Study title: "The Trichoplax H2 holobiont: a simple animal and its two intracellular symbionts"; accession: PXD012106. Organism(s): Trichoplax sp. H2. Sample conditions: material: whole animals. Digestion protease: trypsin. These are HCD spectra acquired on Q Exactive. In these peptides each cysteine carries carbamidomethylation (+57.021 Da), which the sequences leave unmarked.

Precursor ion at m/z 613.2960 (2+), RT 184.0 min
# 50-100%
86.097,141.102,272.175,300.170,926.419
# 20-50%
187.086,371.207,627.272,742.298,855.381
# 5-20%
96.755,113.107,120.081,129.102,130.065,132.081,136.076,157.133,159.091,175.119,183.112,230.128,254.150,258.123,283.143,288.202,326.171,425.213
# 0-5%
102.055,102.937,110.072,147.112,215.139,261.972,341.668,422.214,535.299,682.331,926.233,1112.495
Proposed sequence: LWAIDSDSYR
ID confidence: firm
Theoretical neutral mass: 1224.5775 Da; Backbone bonds with an ion: 7 of 9; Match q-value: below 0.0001; Protein match: cAMP-dependent protein kinase regulatory subunit (TRIADDRAFT_37279, B3RMG4); Protein positions: 224-233; Precursor neutral mass: 1224.577 Da
Peak labels:
- imm. L/I, 86.097
- imm. Y, 136.076
- imm. W, 159.091
- y1, 175.119
- WA-CO internal, 230.128
- WA internal, 258.123
- a2, 272.175
- b2, 300.170
- b3, 371.207
- y3, 425.213
- y5, 627.272
- y6, 742.298
- y7, 855.381
- y8, 926.419
- y9, 1112.495